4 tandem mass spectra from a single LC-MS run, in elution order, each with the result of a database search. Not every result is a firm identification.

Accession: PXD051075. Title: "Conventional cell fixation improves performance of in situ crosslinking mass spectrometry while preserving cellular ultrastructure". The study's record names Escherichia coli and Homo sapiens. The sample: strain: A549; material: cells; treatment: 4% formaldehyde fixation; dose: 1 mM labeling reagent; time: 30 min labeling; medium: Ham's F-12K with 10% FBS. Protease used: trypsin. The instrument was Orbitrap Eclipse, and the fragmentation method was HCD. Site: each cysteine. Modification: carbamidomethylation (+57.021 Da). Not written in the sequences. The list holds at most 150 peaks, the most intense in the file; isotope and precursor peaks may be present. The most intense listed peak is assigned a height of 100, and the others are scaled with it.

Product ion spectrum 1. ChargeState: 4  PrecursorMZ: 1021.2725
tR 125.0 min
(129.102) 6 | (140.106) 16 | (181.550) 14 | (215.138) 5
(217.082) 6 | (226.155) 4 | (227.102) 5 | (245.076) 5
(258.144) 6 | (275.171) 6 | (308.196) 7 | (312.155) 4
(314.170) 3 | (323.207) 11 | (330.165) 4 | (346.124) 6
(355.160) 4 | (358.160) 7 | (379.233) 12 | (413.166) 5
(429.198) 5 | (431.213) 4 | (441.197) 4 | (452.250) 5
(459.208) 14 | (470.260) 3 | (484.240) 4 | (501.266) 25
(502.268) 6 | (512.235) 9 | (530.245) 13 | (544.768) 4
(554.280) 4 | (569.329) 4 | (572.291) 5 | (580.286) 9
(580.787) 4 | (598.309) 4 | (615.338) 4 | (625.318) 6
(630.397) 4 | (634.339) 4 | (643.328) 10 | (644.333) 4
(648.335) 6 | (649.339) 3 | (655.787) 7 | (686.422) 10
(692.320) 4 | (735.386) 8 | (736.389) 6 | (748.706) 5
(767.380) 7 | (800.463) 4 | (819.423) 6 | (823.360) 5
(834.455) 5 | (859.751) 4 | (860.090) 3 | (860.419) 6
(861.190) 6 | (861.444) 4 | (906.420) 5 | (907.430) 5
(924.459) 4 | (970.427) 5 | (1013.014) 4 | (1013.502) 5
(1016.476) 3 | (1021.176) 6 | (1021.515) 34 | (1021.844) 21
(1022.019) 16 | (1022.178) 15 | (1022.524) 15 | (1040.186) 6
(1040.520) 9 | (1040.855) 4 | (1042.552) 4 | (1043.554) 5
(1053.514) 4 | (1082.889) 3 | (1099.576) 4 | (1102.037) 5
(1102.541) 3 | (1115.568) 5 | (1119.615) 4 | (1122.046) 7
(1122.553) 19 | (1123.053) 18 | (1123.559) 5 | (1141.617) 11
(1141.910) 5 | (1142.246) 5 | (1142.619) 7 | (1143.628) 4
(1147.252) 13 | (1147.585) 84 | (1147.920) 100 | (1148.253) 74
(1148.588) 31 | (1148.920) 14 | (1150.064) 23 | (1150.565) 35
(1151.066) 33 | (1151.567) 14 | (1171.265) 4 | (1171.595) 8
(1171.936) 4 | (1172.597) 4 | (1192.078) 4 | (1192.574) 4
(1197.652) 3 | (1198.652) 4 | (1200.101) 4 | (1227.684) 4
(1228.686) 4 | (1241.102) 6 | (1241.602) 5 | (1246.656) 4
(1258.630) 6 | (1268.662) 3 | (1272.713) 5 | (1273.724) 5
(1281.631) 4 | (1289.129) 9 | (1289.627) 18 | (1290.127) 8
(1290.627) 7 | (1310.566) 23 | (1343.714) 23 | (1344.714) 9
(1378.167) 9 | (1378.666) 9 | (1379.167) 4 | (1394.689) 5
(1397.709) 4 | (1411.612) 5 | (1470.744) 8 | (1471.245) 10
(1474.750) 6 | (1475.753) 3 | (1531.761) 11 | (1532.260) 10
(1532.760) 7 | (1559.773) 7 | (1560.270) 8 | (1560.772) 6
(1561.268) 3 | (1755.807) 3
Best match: LTDELAPPKPPLPEGEVPPPRPPPPEEK(prop)DEEFPEQK, probability 25%; alternatively something else, probability 75%
Neutral mass: 4081.061 Da
Annotation: y2 (275.171), y4 (501.266), y5 (648.335), y7 (906.420), y19++ (1150.064), y30+++ (1147.252), b2 (215.138), b3 (330.165), b4 (459.208), b5 (572.291), b6 (643.328), b12 (1272.713), y1-H2O (129.102), y2-NH3 (258.144), y4-NH3 (484.240), b3-H2O (312.155), b4-H2O (441.197), b5-H2O (554.280), b6-H2O (625.318), b8-H2O (819.423), b11-H2O (1141.617), a4 (431.213), a6 (615.338), internal-PPL (308.196), internal-ELA (314.170), internal-PPK (323.207), internal-TDE (346.124), internal-PEQ (355.160), internal-DEL (358.160), internal-LAPP (379.233), internal-PEGE (413.166), internal-EK(prop)D (429.198), internal-PEGEV (512.235), internal-PPKPPL (630.397), y4 iso1 (502.268), b6 iso1 (644.333), y5 iso1 (649.339), y7 iso1 (907.430), b11-H2O iso1 (1142.619), b11-H2O iso2 (1143.628), y19++ iso1 (1150.565), y19++ iso2 (1151.066), y19++ iso3 (1151.567), b12 iso1 (1273.724)

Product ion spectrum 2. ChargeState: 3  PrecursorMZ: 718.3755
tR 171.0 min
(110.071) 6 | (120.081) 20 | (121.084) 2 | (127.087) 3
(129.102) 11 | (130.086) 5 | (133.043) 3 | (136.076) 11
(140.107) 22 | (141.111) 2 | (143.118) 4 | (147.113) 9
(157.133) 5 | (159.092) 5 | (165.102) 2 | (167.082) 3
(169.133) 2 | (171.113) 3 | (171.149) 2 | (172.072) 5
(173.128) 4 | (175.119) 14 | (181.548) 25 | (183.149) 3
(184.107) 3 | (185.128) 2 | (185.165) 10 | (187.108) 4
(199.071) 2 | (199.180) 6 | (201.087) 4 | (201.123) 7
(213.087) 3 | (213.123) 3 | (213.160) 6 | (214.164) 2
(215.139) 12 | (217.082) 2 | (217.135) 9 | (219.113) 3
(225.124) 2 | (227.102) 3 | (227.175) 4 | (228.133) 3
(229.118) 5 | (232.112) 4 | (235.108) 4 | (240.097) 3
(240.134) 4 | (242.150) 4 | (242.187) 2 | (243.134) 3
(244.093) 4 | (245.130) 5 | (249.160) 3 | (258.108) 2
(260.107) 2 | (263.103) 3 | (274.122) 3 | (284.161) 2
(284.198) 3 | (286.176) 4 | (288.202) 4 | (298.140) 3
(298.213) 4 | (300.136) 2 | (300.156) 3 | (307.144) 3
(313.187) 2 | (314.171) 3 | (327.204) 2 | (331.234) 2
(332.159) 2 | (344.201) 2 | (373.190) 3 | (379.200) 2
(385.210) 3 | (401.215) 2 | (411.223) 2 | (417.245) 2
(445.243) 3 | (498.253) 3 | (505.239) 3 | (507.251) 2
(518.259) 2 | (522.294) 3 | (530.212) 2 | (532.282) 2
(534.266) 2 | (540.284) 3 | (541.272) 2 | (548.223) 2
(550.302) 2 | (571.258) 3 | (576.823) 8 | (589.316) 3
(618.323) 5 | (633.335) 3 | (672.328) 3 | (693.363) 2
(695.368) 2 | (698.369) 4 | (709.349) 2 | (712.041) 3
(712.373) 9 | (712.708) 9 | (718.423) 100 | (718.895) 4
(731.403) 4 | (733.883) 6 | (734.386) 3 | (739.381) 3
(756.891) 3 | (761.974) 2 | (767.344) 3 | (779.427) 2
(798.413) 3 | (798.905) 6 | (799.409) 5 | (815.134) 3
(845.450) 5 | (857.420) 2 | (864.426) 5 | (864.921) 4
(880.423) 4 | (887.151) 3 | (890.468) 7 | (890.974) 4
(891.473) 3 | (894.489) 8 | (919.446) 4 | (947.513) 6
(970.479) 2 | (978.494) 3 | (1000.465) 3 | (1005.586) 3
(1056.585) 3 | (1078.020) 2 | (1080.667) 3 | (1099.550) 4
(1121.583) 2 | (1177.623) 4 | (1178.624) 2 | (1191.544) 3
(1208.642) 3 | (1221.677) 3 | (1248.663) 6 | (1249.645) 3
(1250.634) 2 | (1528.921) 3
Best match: QMIK(prop)EAFAGDDVIRDFLK picked at isotope +1, probability 90%
Modifications: propionylation on K4
Calculated mass: 2151.1034 Da
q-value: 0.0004
Neutral mass: 2152.105 Da (M+1 peak)
Annotation: y1 (147.113), y4 (522.294), y8 (1005.586), y10 (1177.623), y10++ (589.316), y11 (1248.663), y12++ (698.369), y13++ (733.883), y14++ (798.413), y15++ (890.468), b2 (260.107), b3 (373.190), b6++ (379.200), y1-H2O (129.102), y1-NH3 (130.086), y2-H2O (242.187), b4-NH3 (540.284), b6-H2O (739.381), b12-H2O++ (672.328), b15-H2O++ (864.426), a2 (232.112), precursor-H2O+++ (712.041), precursor-NH3+++ (712.373), internal-AGD (244.093), internal-K(prop)EA (385.210), internal-K(prop)EAF (532.282), imm(F) (120.081), imm(F) iso1 (121.084), precursor-NH3+++ iso1 (712.708), y13++ iso1 (734.386), b15-H2O++ iso1 (864.921), y15++ iso1 (890.974), y15++ iso2 (891.473), y10 iso1 (1178.624)

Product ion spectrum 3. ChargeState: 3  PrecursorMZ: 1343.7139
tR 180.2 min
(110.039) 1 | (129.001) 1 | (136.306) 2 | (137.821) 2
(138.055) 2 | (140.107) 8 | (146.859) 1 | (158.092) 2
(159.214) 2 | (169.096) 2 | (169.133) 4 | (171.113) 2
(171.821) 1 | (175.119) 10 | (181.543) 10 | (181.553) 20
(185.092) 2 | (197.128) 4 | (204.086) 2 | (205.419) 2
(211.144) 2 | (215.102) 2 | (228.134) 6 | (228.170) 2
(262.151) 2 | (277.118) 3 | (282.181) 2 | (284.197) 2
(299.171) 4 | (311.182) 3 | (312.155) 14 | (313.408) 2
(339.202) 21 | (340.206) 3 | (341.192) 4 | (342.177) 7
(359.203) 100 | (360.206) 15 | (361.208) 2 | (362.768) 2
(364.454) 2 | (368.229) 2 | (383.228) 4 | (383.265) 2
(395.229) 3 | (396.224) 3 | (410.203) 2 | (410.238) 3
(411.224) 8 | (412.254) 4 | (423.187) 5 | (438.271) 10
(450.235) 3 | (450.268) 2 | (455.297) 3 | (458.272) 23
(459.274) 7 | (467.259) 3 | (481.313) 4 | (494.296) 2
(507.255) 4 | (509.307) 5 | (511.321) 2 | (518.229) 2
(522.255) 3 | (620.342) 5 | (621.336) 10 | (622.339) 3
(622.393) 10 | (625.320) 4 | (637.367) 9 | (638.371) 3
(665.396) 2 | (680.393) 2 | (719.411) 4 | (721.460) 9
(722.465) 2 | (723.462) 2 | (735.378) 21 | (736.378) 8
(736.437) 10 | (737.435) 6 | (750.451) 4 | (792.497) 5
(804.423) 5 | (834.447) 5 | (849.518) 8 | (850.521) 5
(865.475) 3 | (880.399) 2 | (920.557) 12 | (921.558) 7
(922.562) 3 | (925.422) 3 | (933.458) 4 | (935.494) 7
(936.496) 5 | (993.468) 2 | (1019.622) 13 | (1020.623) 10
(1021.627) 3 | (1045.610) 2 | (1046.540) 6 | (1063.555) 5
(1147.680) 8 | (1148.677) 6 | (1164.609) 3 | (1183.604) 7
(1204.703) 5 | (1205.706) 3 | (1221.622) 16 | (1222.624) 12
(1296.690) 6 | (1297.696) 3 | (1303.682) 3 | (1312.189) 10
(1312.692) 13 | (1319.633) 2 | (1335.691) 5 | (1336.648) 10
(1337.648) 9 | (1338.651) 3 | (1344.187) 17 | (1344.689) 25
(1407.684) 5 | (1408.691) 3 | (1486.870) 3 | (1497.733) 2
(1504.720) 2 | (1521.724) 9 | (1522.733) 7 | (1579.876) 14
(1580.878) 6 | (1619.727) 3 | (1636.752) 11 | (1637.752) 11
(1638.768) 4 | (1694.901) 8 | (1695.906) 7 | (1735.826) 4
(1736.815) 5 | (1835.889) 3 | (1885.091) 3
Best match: AGVAPLQVK(prop)VQGPK(prop)GLVEPVDVVDNADGTQTVNYVPSR, probability 90%
Modifications: propionylation on K9 and propionylation on K14
Calculated mass: 4028.1219 Da
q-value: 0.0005
From protein: Filamin-A (FLNA, P21333)
Species: Homo sapiens
Neutral mass: 4028.120 Da
Annotation: y1 (175.119), y2 (262.151), y3 (359.203), y4 (458.272), y5 (621.336), y6 (735.378), y7 (834.447), y8 (935.494), y9 (1063.555), y10 (1164.609), y11 (1221.622), y12 (1336.648), y13 (1407.684), y14 (1521.724), y15 (1636.752), y16 (1735.826), b3 (228.134), b4 (299.171), b5 (396.224), b6 (509.307), b7 (637.367), b8 (736.437), b9 (920.557), b10 (1019.622), b11 (1147.680), b12 (1204.703), y1-NH3 (158.092), y3-H2O (341.192), y3-NH3 (342.177), y12-NH3 (1319.633), y15-NH3 (1619.727), b7-NH3 (620.342), b8-NH3 (719.411), a5 (368.229), a6 (481.313), internal-AP (169.096), internal-PV-CO (169.133), internal-VA (171.113), internal-PS (185.092), internal-PV (197.128), internal-PL (211.144), internal-VD (215.102), internal-PK(prop) (282.181), internal-VK(prop) (284.197), internal-PVD (312.155), internal-PLQ (339.202), internal-VK(prop)V (383.265), internal-APLQ (410.238), internal-PVDV (411.224), internal-QVK(prop) (412.254), internal-PLQV (438.271), internal-QGPK(prop) (467.259), internal-QVK(prop)V (511.321), internal-PLQVK(prop) (622.393), internal-PVDVVD (625.320), internal-PK(prop)GLVE (680.393), internal-PLQVK(prop)V (721.460), internal-PLQ iso1 (340.206), y3 iso1 (360.206), y3 iso2 (361.208), y4 iso1 (459.274), y5 iso1 (622.339), b7 iso1 (638.371), internal-PLQVK(prop)V iso1 (722.465), y6 iso1 (736.378), b8 iso1 (737.435), b9 iso1 (921.558), b9 iso2 (922.562), y8 iso1 (936.496), b10 iso1 (1020.623), b10 iso2 (1021.627), b11 iso1 (1148.677), b12 iso1 (1205.706), y11 iso1 (1222.624), y12 iso1 (1337.648), y12 iso2 (1338.651), y13 iso1 (1408.691), y14 iso1 (1522.733), y15 iso1 (1637.752), y15 iso2 (1638.768), y16 iso1 (1736.815)

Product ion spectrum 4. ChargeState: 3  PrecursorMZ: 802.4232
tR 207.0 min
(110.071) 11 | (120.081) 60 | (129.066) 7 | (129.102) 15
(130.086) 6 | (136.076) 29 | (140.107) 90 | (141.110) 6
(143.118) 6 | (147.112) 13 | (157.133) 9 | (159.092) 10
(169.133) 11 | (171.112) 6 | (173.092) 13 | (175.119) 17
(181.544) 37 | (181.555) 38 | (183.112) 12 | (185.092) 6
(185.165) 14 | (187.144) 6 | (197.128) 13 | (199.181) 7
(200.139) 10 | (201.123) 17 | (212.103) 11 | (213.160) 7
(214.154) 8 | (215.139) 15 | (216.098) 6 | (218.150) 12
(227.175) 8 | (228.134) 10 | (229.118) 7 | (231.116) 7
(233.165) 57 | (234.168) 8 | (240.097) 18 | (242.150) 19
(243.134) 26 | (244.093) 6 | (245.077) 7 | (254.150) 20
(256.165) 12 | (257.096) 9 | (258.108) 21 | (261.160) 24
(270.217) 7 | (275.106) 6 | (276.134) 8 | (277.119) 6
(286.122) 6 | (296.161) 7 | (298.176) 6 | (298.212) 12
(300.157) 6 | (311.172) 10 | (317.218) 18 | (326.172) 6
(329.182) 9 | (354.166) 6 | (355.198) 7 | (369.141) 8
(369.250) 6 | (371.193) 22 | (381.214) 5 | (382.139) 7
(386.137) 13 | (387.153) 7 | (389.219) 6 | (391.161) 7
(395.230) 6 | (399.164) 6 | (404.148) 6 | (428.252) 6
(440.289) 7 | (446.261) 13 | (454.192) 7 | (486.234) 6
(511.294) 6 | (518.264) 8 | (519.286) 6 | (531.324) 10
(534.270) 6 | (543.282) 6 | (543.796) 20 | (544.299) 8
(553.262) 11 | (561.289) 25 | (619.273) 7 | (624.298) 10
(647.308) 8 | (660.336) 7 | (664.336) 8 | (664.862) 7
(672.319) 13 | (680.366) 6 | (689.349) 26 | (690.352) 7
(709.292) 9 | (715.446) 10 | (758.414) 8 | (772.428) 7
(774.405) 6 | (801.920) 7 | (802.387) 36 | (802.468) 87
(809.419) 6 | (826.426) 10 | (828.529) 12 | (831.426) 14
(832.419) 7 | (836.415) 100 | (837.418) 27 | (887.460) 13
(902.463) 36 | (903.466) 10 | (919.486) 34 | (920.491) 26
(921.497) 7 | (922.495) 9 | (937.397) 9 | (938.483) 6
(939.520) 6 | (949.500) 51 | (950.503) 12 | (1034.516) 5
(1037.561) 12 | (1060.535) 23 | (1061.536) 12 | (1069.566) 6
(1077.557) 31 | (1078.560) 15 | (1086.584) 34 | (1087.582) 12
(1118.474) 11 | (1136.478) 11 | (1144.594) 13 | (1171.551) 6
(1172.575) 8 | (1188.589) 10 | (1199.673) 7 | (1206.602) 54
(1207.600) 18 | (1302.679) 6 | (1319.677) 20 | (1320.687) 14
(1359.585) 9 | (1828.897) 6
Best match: FIEQEK(prop)AK(prop)LEQLFQDEVAK, probability 90%
Modifications: propionylation on K6 and propionylation on K8
Calculated mass: 2404.2526 Da
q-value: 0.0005
From protein: Plectin (PLEC, Q15149)
Species: Homo sapiens
Neutral mass: 2404.248 Da
Annotation: y1 (147.112), y2 (218.150), y3 (317.218), y4 (446.261), y5 (561.289), y6 (689.349), y7 (836.415), y8 (949.500), y9 (1077.557), y10 (1206.602), y11 (1319.677), b2 (261.160), b4 (518.264), b5 (647.308), b6 (831.426), b7 (902.463), b8 (1086.584), b8++ (543.796), b9 (1199.673), b10++ (664.862), y1-H2O (129.102), y1-NH3 (130.086), y2-H2O (200.139), y2-NH3 (201.123), y4-H2O (428.252), y5-H2O (543.282), y6-NH3 (672.319), y9-NH3 (1060.535), y10-H2O (1188.589), b8-NH3 (1069.566), a2 (233.165), internal-VA-CO (143.118), internal-VA (171.112), internal-QL-CO (214.154), internal-IE-CO (215.139), internal-QD-CO (216.098), internal-EV (229.118), internal-EQ-H2O (240.097), internal-QL (242.150), internal-IE (243.134), internal-QD (244.093), internal-DE (245.077), internal-K(prop)A (256.165), internal-EQ (258.108), internal-K(prop)L-CO (270.217), internal-FQ (276.134), internal-K(prop)L (298.212), internal-EVA (300.157), internal-EQE-H2O (369.141), internal-AK(prop)L (369.250), internal-IEQ (371.193), internal-EQE (387.153), internal-QLF (389.219), internal-FQD (391.161), internal-K(prop)AK(prop) (440.289), imm(F) (120.081), a2 iso1 (234.168), b8++ iso1 (544.299), y6 iso1 (690.352), y7 iso1 (837.418), b7 iso1 (903.466), y8 iso1 (950.503), y9-NH3 iso1 (1061.536), y9 iso1 (1078.560), b8 iso1 (1087.582), y10 iso1 (1207.600), y11 iso1 (1320.687)